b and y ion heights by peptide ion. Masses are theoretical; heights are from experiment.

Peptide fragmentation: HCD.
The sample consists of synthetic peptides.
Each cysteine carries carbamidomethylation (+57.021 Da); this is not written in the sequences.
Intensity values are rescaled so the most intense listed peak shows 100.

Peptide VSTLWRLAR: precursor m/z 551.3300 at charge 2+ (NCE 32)
175.119 Th, 100 <y1>
187.108 Th, 21 <b2>
246.156 Th, 8 <y2>
258.174 Th, 1 <y4^2+>
288.155 Th, 12 <b3>
351.214 Th, 7 <y5^2+>
359.240 Th, 21 <y3>
401.239 Th, 4 <b4>
407.756 Th, 9 <y6^2+>
458.280 Th, 24 <y7^2+>
501.796 Th, 33 <y8^2+>
515.341 Th, 3 <y4>
587.319 Th, 1 <b5>
701.421 Th, 11 <y5>
814.505 Th, 5 <y6>
915.552 Th, 3 <y7>
927.541 Th, 47 <b8>
1002.584 Th, 3 <y8>

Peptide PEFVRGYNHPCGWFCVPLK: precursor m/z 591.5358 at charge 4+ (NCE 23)
147.113 Th, 5 <y1>
227.103 Th, 8 <b2>
357.250 Th, 14 <y3>
382.212 Th, 2 <y6^2+>
453.208 Th, 9 <b11^3+>
456.318 Th, 3 <y4>
472.216 Th, 3 <b12^3+>
482.238 Th, 1 <b8^2+>
534.242 Th, 9 <b13^3+>
550.767 Th, 66 <b9^2+>
583.778 Th, 1 <y9^2+>
616.349 Th, 8 <y5>
632.304 Th, 100 <y10^2+>
707.820 Th, 4 <b12^2+>
713.013 Th, 21 <y17^3+>
756.028 Th, 24 <y18^3+>
763.417 Th, 11 <y6>
800.859 Th, 7 <b13^2+>
874.394 Th, 6 <b14^2+>
954.409 Th, 5 <b15^2+>
963.468 Th, 10 <b8>
1003.943 Th, 3 <b16^2+>
1006.518 Th, 8 <y8>
1166.549 Th, 2 <y9>

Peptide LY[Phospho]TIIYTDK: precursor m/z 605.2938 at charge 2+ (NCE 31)
147.113 Th, 27 <y1>
262.140 Th, 34 <y2>
357.121 Th, 99 <b2>
363.187 Th, 52 <y3>
458.169 Th, 73 <b3>
526.251 Th, 90 <y4>
571.253 Th, 47 <b4>
639.335 Th, 64 <y5>
684.337 Th, 11 <b5>
752.419 Th, 28 <y6>
853.467 Th, 100 <y7>
948.448 Th, 1 <b7>
1096.496 Th, 57 <y8>

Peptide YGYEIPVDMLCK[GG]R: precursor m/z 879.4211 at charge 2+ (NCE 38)
175.119 Th, 6 <y1>
221.092 Th, 17 <b2>
384.155 Th, 17 <b3>
513.198 Th, 12 <b4>
577.287 Th, 4 <y3>
690.372 Th, 4 <y4>
821.412 Th, 27 <y5>
822.403 Th, 4 <b7>
936.439 Th, 10 <y6>
937.430 Th, 2 <b8>
1035.507 Th, 5 <y7>
1132.560 Th, 100 <y8>
1245.644 Th, 7 <y9>
1374.687 Th, 4 <y10>

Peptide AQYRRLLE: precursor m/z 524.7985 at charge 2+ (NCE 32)
148.060 Th, 43 <y1>
200.103 Th, 70 <b2>
261.145 Th, 38 <y2>
338.188 Th, 61 <b5^2+>
394.730 Th, 48 <b6^2+>
425.251 Th, 13 <y6^2+>
451.272 Th, 100 <b7^2+>
489.280 Th, 12 <y7^2+>
519.267 Th, 12 <b4>
530.330 Th, 22 <y4>

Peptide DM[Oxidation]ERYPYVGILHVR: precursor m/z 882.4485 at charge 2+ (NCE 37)
175.119 Th, 95 <y1>
263.070 Th, 9 <b2>
274.187 Th, 24 <y2>
411.246 Th, 10 <y3>
524.330 Th, 10 <y4>
527.314 Th, 9 <y9^2+>
686.896 Th, 41 <y11^2+>
694.436 Th, 39 <y6>
751.417 Th, 14 <y12^2+>
824.935 Th, 14 <y13^2+>
956.568 Th, 11 <y8>
1053.620 Th, 100 <y9>
1216.684 Th, 41 <y10>